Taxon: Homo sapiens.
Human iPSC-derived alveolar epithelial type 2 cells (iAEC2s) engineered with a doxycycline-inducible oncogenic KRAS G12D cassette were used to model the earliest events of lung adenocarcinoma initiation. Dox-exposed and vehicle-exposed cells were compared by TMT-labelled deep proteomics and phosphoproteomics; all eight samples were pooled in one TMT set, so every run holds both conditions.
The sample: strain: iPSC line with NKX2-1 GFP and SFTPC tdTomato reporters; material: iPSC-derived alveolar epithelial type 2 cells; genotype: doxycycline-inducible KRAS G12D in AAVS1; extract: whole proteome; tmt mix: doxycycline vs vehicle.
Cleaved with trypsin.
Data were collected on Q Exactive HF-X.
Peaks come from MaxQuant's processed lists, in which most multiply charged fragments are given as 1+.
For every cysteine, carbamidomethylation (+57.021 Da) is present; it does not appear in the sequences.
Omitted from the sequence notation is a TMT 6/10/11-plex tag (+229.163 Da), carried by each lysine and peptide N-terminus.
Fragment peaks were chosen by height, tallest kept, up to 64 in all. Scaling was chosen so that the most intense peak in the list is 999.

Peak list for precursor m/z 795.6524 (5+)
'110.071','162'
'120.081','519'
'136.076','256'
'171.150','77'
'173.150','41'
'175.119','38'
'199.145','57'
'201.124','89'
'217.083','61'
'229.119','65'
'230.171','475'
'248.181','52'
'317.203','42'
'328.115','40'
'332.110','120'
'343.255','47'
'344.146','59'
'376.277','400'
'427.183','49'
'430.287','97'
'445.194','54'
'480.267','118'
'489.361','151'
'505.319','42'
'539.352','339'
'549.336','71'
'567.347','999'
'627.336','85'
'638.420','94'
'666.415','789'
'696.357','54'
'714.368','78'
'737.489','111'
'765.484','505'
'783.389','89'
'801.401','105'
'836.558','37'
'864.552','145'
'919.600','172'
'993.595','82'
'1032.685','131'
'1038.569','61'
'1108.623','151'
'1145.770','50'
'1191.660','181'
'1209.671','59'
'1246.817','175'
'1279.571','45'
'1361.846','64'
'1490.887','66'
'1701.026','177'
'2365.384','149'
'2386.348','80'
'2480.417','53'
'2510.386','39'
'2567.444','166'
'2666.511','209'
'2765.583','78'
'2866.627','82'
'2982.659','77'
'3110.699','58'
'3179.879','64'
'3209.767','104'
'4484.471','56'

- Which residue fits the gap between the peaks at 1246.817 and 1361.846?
  Spacing 115.029 -> aspartate (D), residue mass 115.027.

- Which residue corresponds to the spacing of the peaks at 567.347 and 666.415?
  Gap 99.068: valine (V), residue mass 99.068.

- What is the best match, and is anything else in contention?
    ISHVVVEDTVVSDKCFPLEDTLLGKEK, almost certain

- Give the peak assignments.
  376.28 (y_1), 505.32 (y_2), 919.60 (y_4), 1032.69 (y_5), 1145.77 (y_6), 1246.82 (y_7), 1361.85 (y_8), 1490.89 (y_9), 1701.03 (y_11), 2365.38 (y_14), 2480.42 (y_15), 2567.44 (y_16), 2666.51 (y_17), 2765.58 (y_18), 2866.63 (y_19), 3110.70 (y_21), 3209.77 (y_22), 343.26 (b_1), 430.29 (b_2), 567.35 (b_3), 666.42 (b_4), 765.48 (b_5), 864.55 (b_6), 993.60 (b_7), 1108.62 (b_8), 1209.67 (b_9), 549.34 (b_3-H2O), 1191.66 (b_9-H2O), 539.35 (a_3), 638.42 (a_4), 737.49 (a_5), 836.56 (a_6), 171.15 (int. VV-CO), 199.15 (int. VV), 201.12 (int. TV), 217.08 (int. DT), 229.12 (int. VE), 344.15 (int. VED), 445.19 (int. VEDT), 110.07 (imm(H)), 120.08 (imm(F)), 230.17 (intact tag)

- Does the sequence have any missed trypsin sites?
  No cut occurred after K14 and K25, so the count is 2.

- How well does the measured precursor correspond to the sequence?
  From the calculated m/z, 795.6524, an error of 0.0 ppm follows.